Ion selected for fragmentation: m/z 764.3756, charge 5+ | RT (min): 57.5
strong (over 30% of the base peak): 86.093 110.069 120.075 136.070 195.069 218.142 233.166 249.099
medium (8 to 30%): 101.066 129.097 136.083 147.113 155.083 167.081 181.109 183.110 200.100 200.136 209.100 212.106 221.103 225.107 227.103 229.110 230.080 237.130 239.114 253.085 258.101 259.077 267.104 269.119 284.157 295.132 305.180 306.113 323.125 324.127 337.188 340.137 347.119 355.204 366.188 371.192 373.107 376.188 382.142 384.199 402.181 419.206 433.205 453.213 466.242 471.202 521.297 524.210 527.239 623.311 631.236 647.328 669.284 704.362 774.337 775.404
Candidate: QASITM(ox)GPSGNGGAAGAFLDAALAQHVFNSANAGNDLSAK (60%)
Measured neutral mass: 3816.842 Da
Annotation: 147.11 is y1, 218.14 is y2, 305.18 is y3, 647.33 is y6, 704.36 is y7, 775.40 is y8, 200.10 is b2, 200.14 is y2-H2O, 101.07 is y2-NH3++, 269.12 is b3-H2O, 86.09 is immonium L/I, 110.07 is immonium H

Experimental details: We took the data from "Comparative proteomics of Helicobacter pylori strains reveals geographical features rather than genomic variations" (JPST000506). Sample conditions: organism: Helicobacter pylori. The proteins were cleaved with trypsin.